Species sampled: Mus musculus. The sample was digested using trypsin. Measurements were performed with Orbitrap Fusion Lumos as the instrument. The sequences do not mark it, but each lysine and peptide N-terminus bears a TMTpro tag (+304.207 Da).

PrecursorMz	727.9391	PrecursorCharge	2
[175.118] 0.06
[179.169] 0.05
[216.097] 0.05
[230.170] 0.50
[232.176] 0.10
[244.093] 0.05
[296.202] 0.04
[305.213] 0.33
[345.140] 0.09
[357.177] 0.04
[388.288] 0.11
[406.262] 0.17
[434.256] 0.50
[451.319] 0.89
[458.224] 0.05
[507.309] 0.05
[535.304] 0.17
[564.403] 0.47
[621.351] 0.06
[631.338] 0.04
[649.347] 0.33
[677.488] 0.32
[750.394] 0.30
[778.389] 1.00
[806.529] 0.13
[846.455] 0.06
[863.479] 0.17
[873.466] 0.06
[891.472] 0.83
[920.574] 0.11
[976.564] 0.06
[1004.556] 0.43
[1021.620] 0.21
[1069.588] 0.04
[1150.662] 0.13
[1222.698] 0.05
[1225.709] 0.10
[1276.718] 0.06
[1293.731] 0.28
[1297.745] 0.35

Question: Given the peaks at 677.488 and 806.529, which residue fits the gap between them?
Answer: Gap of 129.041 observed, consistent with residue mass 129.043 for glutamate (E).

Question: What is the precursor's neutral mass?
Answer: Take the m/z, subtract 1.00728, multiply what remains by 2, and you get 1453.864 Da.

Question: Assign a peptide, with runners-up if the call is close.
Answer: ETNELLK (0.99)

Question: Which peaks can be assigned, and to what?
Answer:
b4: 778.389
y1: 451.319
b5: 891.472
b1: 434.256
y2: 564.403
b6: 1004.556
cleaved tag: 305.213
b3: 649.347
y3: 677.488
a4: 750.394
y6: 1021.620
a5: 863.479
b2: 535.304
a1: 406.262
y4: 806.529
y5: 920.574
internal-TNE: 345.140
b5-18: 873.466
a6: 976.564
a3: 621.351
a2: 507.309
internal-TN: 216.097
internal-TNEL: 458.224
internal-NE: 244.093
internal-NEL: 357.177
b3-18: 631.338